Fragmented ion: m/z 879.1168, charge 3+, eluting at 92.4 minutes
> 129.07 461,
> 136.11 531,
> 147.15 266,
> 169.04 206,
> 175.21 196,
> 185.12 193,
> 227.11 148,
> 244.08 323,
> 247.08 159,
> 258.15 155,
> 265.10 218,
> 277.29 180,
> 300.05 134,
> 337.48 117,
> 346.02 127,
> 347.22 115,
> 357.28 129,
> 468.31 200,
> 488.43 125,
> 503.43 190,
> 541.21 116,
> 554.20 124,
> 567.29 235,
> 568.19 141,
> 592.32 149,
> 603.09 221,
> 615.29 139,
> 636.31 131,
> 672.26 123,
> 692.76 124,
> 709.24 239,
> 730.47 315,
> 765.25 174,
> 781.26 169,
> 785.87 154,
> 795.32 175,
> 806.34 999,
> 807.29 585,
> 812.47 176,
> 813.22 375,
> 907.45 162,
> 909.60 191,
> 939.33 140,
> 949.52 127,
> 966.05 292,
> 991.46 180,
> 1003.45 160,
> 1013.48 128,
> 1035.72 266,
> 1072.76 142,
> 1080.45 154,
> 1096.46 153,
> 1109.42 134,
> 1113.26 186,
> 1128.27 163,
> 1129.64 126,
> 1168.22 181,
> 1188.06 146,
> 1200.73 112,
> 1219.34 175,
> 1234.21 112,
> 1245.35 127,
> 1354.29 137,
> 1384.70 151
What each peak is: 175.21 is y1 | 258.15 is y4^2+ | 709.24 is y6 | 806.34 is y7 | 730.47 is y13^2+ | 966.05 is y17^2+ | 1080.45 is y19^2+ | 592.32 is b5 | 346.02 is b3-H2O | 1003.45 is b18-H2O^2+ | 265.10 is a2 | 785.87 is b14-H2O^2+ or y14-H2O^2+ | 795.32 is y14^2+ or b14^2+ | 136.11 is immonium Y | 807.29 is y7 M+1
Peptide candidates: {"EYALDIWGVEPSDLKIPPPNEPR": "90%"}
Elemental formula: C121H183N29O37; Monoisotopic mass: 2634.3330 Da; Error: -1.7 ppm; Matched intensity: 35%; Bond coverage: 8 of 22; From protein: Alpha-1,4 glucan phosphorylase (pygl.L, A0A974C865); Position in protein: 820-842; Observed mass: 2634.329 Da

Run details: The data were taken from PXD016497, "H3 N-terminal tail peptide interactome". Organism(s): Xenopus laevis. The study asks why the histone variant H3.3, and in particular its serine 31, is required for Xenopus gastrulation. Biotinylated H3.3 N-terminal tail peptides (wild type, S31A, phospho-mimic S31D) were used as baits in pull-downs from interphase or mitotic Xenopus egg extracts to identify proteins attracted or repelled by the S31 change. The sample: material: egg extract; extract: biotinylated H3.3 N-terminal tail peptide pull-down, streptavidin beads. Proteins were subjected to digestion with trypsin. These are HCD spectra acquired on Orbitrap Fusion. MS2 resolution: low (0.5 m/z tolerance).